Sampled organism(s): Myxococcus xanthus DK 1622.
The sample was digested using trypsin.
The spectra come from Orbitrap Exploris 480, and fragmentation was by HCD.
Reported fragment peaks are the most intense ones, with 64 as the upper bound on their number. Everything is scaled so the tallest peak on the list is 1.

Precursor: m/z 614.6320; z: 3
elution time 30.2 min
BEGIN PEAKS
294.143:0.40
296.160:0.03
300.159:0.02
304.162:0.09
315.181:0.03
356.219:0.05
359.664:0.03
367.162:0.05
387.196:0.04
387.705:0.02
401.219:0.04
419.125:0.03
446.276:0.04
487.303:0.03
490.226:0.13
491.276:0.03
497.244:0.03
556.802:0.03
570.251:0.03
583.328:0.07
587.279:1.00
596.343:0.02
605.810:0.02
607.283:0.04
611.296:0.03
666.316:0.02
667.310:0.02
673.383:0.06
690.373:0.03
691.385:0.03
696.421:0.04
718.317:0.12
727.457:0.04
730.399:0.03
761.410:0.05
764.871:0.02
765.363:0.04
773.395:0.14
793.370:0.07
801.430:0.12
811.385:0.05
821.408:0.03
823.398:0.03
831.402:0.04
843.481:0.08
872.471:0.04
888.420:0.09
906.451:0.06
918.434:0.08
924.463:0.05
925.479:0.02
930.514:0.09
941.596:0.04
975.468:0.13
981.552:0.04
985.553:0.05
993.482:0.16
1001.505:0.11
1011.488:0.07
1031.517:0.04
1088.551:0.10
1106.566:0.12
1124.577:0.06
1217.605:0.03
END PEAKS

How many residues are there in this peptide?
The peptide has 16 residues.

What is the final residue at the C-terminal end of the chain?
It is arginine (R).

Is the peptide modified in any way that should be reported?
None.

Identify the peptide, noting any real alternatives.
EALSSHWLSLMPGEER (confidence 99%)

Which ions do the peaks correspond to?
y5 (587.279); y5 2+ (294.143); b9-H2O (993.482); y4 (490.226); y6 (718.317); b10-H2O (1106.566); y2 (304.162); y8 (918.434); b9 (1011.488); b7-H2O (793.370); b10 (1124.577); b8-H2O (906.451); b7 (811.385); b8 (924.463); b6-H2O (607.283); y9 (1031.517); y7 (831.402); y5-NH3 (570.251); y14 2+ (821.408); b9-H2O 2+ (497.244); y6 2+ (359.664); y10 (1217.605); b3-H2O (296.160); y13 2+ (764.871)

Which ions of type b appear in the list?
b7, b8, b9 and b10.